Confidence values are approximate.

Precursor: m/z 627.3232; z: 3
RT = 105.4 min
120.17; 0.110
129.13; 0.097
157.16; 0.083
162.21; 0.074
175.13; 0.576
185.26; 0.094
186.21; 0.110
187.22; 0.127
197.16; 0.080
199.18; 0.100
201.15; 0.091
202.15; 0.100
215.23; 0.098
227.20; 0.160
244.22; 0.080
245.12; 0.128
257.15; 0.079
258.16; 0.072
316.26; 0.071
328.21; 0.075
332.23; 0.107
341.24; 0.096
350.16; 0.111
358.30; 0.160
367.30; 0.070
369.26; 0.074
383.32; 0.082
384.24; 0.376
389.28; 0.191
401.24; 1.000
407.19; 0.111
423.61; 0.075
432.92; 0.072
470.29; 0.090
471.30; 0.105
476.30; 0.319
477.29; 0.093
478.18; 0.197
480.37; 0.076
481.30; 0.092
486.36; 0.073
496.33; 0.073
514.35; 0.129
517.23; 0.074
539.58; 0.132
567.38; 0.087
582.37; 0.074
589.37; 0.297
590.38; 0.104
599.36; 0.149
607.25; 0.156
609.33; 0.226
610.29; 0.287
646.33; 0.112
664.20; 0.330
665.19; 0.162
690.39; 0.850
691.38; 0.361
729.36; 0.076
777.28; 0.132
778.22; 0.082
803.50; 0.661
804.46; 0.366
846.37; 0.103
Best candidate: [Acetyl]-FC[Carbamidomethyl]GAEGLSNVITLSTLR
Confidence: 0.90
Mods: acetylation on the N-terminus and carbamidomethylation on C2; Formula: C81H134N22O27S; Precursor error: -1.7 ppm; Share of listed intensity explained: 55%; Bonds covered: 13 of 16; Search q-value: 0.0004
Assigned peaks:
m/z 120.17: imm(F)
m/z 162.21: a1
m/z 175.13: y1
m/z 350.16: b2
m/z 389.28: y3
m/z 407.19: b3
m/z 423.61: b8-H2O^2
m/z 432.92: b8^2
m/z 476.30: y4
m/z 477.29: y4 13C
m/z 478.18: b4
m/z 539.58: b10^2
m/z 589.37: y5
m/z 590.38: y5 13C
m/z 607.25: b5
m/z 609.33: y11^2
m/z 646.33: b12^2 or b6-H2O
m/z 664.20: b6
m/z 665.19: b6 13C
m/z 690.39: y6
m/z 691.38: y6 13C
m/z 777.28: b7
m/z 778.22: b7 13C
m/z 803.50: y7
m/z 804.46: y7 13C
m/z 846.37: b8-H2O or y16^2

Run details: The proteins underwent trypsin digestion. The instrument used was Orbitrap Fusion Lumos. Fragment tolerance: 0.5 m/z.